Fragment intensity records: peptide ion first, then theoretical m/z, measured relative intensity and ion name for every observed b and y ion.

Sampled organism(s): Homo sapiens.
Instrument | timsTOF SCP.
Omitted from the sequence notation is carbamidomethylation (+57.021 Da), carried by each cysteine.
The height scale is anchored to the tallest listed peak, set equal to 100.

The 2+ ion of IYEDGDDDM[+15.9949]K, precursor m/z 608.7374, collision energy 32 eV
277.155|65 = b2;
294.148|62 = y2;
406.197|71 = b3;
409.175|27 = y3;
521.224|41 = b4;
524.202|79 = y4;
578.246|25 = b5;
639.229|6 = y5;
693.273|35 = b6;
696.250|79 = y6;
808.300|7 = b7;
811.277|91 = y7;
923.326|50 = b8;
940.320|100 = y8;
1103.383|67 = y9

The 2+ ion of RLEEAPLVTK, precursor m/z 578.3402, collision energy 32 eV
248.160|56 = y2;
270.192|74 = b2;
347.229|45 = y3;
399.235|55 = b3;
460.313|70 = y4;
528.278|50 = b4;
557.366|34 = y5;
599.315|100 = b5;
628.403|6 = y6;
696.367|89 = b6;
809.452|87 = b7;
908.520|89 = b8;
1009.568|32 = b9

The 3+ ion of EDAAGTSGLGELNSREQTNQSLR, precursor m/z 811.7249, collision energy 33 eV
245.077|60 = b2;
316.114|69 = b3;
387.151|78 = b4;
545.220|94 = b6;
566.297|70 = y9 2+;
609.813|100 = y10 2+;
632.252|37 = b7;
723.376|69 = y12 2+;
787.898|84 = y13 2+;
802.358|62 = b9;
816.408|84 = y14 2+;
901.461|76 = y16 2+;
944.977|43 = y17 2+;
995.501|50 = y18 2+;
1024.012|77 = y19 2+;
1059.530|49 = y20 2+

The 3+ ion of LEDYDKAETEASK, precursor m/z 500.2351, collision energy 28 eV
243.134|29 = b2;
305.182|34 = y3;
358.161|23 = b3;
432.227|100 = y8 2+;
489.741|48 = y9 2+;
521.224|30 = b4;
535.272|40 = y5;
571.272|39 = y10 2+;
628.786|80 = y11 2+;
633.280|13 = b11 2+;
664.315|35 = y6;
693.307|53 = y12 2+;
735.352|41 = y7;
835.383|12 = b7;
863.447|24 = y8;
964.426|24 = b8;
978.474|32 = y9

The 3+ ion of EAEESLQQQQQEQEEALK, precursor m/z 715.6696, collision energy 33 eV
331.234|79 = y3;
589.319|88 = y5;
717.378|64 = y6;
743.860|100 = y12 2+;
787.347|96 = b7;
908.440|51 = y15 2+;
915.405|40 = b8;
974.479|71 = y8;
1230.596|57 = y10

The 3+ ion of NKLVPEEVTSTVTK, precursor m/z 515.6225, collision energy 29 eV
243.145|30 = b2;
347.229|36 = y3;
356.229|59 = b3;
405.721|49 = b7 2+;
448.277|19 = y4;
455.298|77 = b4;
497.259|24 = y9 2+;
535.309|47 = y5;
545.785|88 = y10 2+;
552.350|24 = b5;
636.356|56 = y6;
681.393|41 = b6;
735.425|100 = y7;
810.436|22 = b7;
864.467|36 = y8;
909.504|37 = b8;
993.510|36 = y9

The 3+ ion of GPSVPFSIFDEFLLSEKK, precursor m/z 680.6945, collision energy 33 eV
491.282|19 = y4;
497.284|100 = y8 2+;
554.798|55 = y9 2+;
604.366|24 = y5;
785.419|30 = b8;
850.451|70 = y14 2+;
864.519|47 = y7

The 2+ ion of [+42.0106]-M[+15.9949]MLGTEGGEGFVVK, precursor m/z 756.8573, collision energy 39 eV
321.094|100 = b2;
345.250|33 = y3;
434.178|100 = b3;
491.199|59 = b4;
492.318|15 = y4;
549.340|87 = y5;
592.247|37 = b5;
678.382|55 = y6;
721.290|39 = b6;
735.404|37 = y7;
792.425|73 = y8;
921.468|47 = y9;
1022.515|42 = y10;
1079.537|42 = y11;
1192.621|43 = y12;
1323.661|40 = y13

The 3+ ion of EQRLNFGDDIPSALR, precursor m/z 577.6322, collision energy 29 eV
446.272|25 = y4;
543.325|100 = y5;
656.409|15 = y6;
771.436|38 = y7;
1075.480|33 = b9

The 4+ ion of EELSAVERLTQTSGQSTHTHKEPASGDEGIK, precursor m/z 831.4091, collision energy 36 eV
259.092|85 = b2;
372.177|56 = b3;
437.219|99 = y9 2+;
446.261|50 = y4;
457.733|84 = b8 2+;
459.209|55 = b4;
530.246|42 = b5;
564.798|74 = b10 2+;
618.309|29 = y6;
628.828|78 = b11 2+;
629.314|77 = b6;
684.841|100 = y13 2+;
705.341|47 = y7;
722.868|63 = b13 2+;
758.357|52 = b7;
873.431|67 = y9;
911.440|33 = y17 2+;
939.951|55 = y18 2+;
983.467|68 = y19 2+;
1033.990|61 = y20 2+;
1098.020|58 = y21 2+

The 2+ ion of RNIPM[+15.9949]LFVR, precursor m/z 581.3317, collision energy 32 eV
271.151|100 = b2;
384.235|68 = b3;
421.256|85 = y3;
534.340|59 = y4;
628.324|36 = b5;
741.408|80 = b6;
888.476|100 = b7;
987.544|80 = b8;
1005.555|75 = y8

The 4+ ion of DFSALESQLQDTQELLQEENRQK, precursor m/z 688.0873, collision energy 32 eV
350.135|73 = b3;
402.204|85 = y6 2+;
421.172|44 = b4;
643.839|70 = y10 2+;
674.358|62 = y5;
750.330|51 = b7;
758.392|26 = y12 2+;
803.401|66 = y6;
815.905|49 = y13 2+;
878.389|49 = b8;
879.935|100 = y14 2+;
936.477|93 = y15 2+;
1000.506|89 = y16 2+